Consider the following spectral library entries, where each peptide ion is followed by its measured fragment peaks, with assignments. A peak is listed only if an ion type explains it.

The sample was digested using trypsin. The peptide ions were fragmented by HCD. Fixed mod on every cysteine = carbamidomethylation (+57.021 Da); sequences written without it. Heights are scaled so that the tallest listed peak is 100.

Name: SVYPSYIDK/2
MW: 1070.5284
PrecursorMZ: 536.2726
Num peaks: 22
129.102 22 y1-H2O
130.086 9 y1-NH3
136.076 100 Y immonium
147.113 15 y1
159.113 67 a2
185.093 3 int(PS)
187.108 18 b2
233.129 3 int(YP-CO)
261.124 3 int(YP)
262.144 5 y2
263.141 3 int(VY)
330.146 5 int(YPS-H2O)
348.157 12 int(YPS)
361.690 13 y6++
375.224 5 y3
443.223 4 y7++
461.243 4 int(PSYI)
538.290 5 y4
576.269 6 int(PSYID)
625.320 9 y5
722.373 40 y6
885.436 22 y7
Posterior probability: 99%

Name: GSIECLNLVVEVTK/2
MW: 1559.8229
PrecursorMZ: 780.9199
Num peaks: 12
240.135 98 b3-H2O
248.161 76 y2
387.190 29 b4
476.271 86 y4
501.250 42 int(CLNL)
575.341 100 y5
674.411 62 y6
787.494 58 y7
901.539 68 y8
1014.624 64 y9
1174.654 63 y10
1303.707 58 y11
Posterior probability: 99%

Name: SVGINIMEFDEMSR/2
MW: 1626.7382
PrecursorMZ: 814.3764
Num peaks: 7
159.113 20 a2
244.130 43 b3
784.333 23 y6
913.377 33 y7
1044.418 100 y8
1157.492 33 y9
1271.544 69 y10
Posterior probability: 99%

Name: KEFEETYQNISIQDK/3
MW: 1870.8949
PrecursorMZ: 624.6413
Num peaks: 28
173.129 39 int(IS-CO)
200.140 24 int(NI-CO)
201.123 22 int(IS)
228.133 13 int(NI)
237.123 9 int(TY-CO)
244.094 16 int(QD)
249.125 9 int(EF-CO)
262.141 23 y2
265.118 13 int(TY)
277.119 11 int(EF)
372.188 10 y3-H2O
373.172 33 y3-NH3
390.199 23 y3
405.213 12 b3
406.163 9 int(EFE)
503.282 15 y4
590.316 100 y5
645.287 8 b5-H2O
663.302 17 b5
746.336 36 b6-H2O
764.348 50 b6
800.415 12 y7-NH3
817.443 41 y7
909.403 13 b7-H2O
927.411 23 b7
1055.469 13 b8
1152.487 10 b9-NH3
1169.515 19 b9
Posterior probability: 99%